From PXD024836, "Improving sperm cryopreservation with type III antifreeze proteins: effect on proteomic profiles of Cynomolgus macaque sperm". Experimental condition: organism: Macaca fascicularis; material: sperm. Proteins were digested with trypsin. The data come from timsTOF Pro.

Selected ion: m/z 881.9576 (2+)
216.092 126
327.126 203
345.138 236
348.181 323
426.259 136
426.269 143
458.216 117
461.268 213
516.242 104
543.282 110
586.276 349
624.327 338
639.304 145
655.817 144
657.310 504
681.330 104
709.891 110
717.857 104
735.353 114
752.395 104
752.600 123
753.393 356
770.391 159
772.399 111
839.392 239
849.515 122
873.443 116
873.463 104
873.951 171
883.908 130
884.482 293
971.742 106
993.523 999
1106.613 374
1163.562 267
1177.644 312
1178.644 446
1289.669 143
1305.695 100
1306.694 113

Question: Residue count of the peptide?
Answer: Residue count: 15.

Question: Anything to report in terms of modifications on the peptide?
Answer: None to report.

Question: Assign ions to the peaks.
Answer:
b2+	216.09
b3-H2O+	327.13
b3+	345.14
y3+	348.18
internal-LQAL	426.27
b4+	458.22
y4+	461.27
b5+	586.28
y5+	624.33
b6-H2O+	639.30
b6+	657.31
y12++	709.89
y6-NH3+	735.35
y6+	752.40
b7+	770.39
parent-NH3++	873.46
y8+	993.52
y9+	1106.61
y10+	1177.64
y10+ 13C	1178.64
y11+	1305.70
y11+ 13C	1306.69

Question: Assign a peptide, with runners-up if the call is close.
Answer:
#1 NTELQALLQQYLNSK (confident)